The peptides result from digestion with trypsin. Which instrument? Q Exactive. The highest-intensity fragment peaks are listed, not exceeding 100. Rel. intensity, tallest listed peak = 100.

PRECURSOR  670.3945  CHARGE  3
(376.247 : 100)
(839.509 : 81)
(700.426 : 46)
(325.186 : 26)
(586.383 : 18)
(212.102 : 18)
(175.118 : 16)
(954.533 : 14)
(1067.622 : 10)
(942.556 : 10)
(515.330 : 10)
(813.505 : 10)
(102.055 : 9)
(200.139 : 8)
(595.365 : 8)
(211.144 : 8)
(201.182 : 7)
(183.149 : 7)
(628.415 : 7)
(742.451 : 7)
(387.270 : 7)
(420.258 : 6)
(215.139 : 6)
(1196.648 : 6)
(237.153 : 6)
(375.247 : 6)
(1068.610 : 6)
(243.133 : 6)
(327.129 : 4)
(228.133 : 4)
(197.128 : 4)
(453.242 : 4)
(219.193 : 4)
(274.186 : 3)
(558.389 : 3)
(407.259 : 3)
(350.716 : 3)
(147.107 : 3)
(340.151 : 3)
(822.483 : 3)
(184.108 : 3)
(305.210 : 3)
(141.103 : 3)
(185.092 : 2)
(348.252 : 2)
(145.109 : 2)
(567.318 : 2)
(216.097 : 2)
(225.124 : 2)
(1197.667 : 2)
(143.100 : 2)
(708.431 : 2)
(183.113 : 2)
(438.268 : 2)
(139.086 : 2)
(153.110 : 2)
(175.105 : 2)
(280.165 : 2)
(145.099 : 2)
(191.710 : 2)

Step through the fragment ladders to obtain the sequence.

Precursor at m/z 670.3945 and 3+, hence neutral mass 2008.162 Da.

From a start of water plus a proton (19.018), the y ions read from the C-terminal end:
y1 175.118: +156.100 = R
y2 274.186: +99.068 = V
y3 387.270: +113.084 = L/I
y4 515.330: +128.060 = Q
y5 628.415: +113.085 = L/I
y6 742.451: +114.036 = N
y7 839.509: +97.058 = P
y8 954.533: +115.024 = D
y9 1067.622: +113.089 = L/I
y10 1196.648: +129.026 = E
The whole peptide (MH+) lies 812.52 above the last y ion, matching a gap, not read here

Stepping through the b ions from the N-terminus, beginning from a proton (1.007):
b1 376.247: +375.240 = A with the terminal +304.21
b3 586.383: +210.136 = a gap that could be L/I + P
b4 700.426: +114.043 = N
b5 813.505: +113.079 = L/I
b6 942.556: +129.051 = E

Result: [iTRAQ8plex]-A[gap 210.136]NLELDPNLQLVR, incomplete where a mass is shown. I and L are not distinguished.

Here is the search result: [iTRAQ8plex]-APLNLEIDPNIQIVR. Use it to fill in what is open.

PL accounts for the 210.136 gap (calc. 210.137).
Total: 2008.162 Da calculated, 2008.162 Da from the precursor.

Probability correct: 99%
Fragment ions:
- 175.12: y1
- 274.19: y2
- 387.27: y3
- 515.33: y4
- 628.42: y5
- 742.45: y6
- 839.51: y7
- 420.26: y7²⁺
- 954.53: y8
- 1067.62: y9
- 1196.65: y10
- 376.25: b1
- 586.38: b3
- 700.43: b4
- 813.51: b5
- 942.56: b6
- 822.48: y7-NH3
- 348.25: a1
- 558.39: a3
- 183.15: internal PL-CO
- 184.11: internal PN-CO
- 200.14: internal LN-CO
- 211.14: internal PL
- 212.10: internal PN
- 215.14: internal LE-CO
- 225.12: internal LE-H2O
- 228.13: internal LN
- 243.13: internal LE
- 325.19: internal PLN
- 327.13: internal DPN
- 438.27: internal PLNL
- 453.24: internal PNIQ
- 102.06: imm(E)
- 305.21: whole tag